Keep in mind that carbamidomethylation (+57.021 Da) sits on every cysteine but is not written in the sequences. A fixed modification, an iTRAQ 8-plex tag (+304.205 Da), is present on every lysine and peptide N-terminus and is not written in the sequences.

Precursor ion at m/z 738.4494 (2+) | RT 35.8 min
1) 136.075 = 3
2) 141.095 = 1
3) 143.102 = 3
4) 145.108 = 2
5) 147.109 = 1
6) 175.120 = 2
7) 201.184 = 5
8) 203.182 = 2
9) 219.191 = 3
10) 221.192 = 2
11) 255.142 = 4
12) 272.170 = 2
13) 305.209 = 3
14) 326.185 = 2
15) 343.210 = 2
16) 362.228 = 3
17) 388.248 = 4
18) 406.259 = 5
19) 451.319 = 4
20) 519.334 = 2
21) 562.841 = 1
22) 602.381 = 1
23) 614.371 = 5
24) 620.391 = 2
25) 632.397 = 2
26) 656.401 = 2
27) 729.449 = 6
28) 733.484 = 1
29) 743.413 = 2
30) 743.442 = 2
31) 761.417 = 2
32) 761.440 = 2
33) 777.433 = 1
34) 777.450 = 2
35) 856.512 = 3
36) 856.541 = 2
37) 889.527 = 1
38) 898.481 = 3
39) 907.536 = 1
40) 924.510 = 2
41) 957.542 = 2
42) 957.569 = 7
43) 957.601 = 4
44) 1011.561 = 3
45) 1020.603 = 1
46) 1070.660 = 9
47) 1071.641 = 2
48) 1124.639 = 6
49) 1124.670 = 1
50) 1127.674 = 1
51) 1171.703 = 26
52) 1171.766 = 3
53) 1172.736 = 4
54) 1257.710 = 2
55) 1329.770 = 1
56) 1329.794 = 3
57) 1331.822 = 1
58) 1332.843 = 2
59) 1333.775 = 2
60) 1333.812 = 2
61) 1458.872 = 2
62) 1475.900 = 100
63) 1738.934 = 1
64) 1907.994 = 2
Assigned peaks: [(175.120, "y1 +R"), (272.170, "y2 +P"), (343.210, "y3 +A"), (656.401, "y6 +SLI"), (743.442, "y7 +S"), (856.512, "y8 +L"), (957.569, "y9 +T"), (1070.660, "y10 +L"), (406.259, "b1 +T"), (519.334, "b2 +L"), (620.391, "b3 +T"), (733.484, "b4 +L"), (907.536, "b6 +SS"), (255.142, "y2-NH3"), (326.185, "y3-NH3"), (602.381, "b3-H2O"), (889.527, "b6-H2O"), (729.449, "precursor-H2O++"), (1475.900, "precursor"), (305.209, "cleaved tag")]
Peptide call: TLTLSSLIAPR
Match probability: 50%
Alternative assignments: TITLSSLIAPR (50%)
Mass alone cannot separate the I and L versions.
Measured neutral mass: 1474.884 Da

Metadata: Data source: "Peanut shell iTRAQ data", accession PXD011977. Biological source: Arachis hypogaea. Sample details: run type: fraction series; material: shell; extract: high-pH reversed-phase peptide fraction; itraq channels: mixed treatment conditions. Cleaved with trypsin. MS/MS acquired on TripleTOF 5600.